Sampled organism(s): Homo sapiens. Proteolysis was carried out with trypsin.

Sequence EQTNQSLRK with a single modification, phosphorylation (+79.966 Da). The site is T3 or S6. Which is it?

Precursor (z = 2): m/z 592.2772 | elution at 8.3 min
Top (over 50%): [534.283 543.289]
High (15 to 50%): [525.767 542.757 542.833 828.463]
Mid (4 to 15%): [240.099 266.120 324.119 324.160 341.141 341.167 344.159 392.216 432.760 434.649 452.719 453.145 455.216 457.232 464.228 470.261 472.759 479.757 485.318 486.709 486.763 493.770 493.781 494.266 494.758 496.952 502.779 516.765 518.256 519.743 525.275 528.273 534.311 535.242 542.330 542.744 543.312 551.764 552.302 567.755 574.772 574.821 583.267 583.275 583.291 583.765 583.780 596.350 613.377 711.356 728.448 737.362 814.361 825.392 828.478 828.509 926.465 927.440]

Ion evidence (y4 at 583.291, y5 at 711.356 and y6 at 825.392) fits S6, not T3. It is on S6, making the peptide EQTNQS(ph)LRK.

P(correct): 99%
Assigned peaks: {"240.099": "b2-H2O", "341.141": "b3-H2O", "344.159": "internal QTN", "455.216": "y7-NH3^2+", "485.318": "y4-H3PO4", "543.289": "parent-H3PO4^2+", "583.275": "parent-H2O^2+", "583.291": "y4", "583.765": "parent-NH3^2+", "583.780": "parent-H2O^2+ M+1", "613.377": "y5-H3PO4", "711.356": "y5", "825.392": "y6", "828.463": "y7-H3PO4"}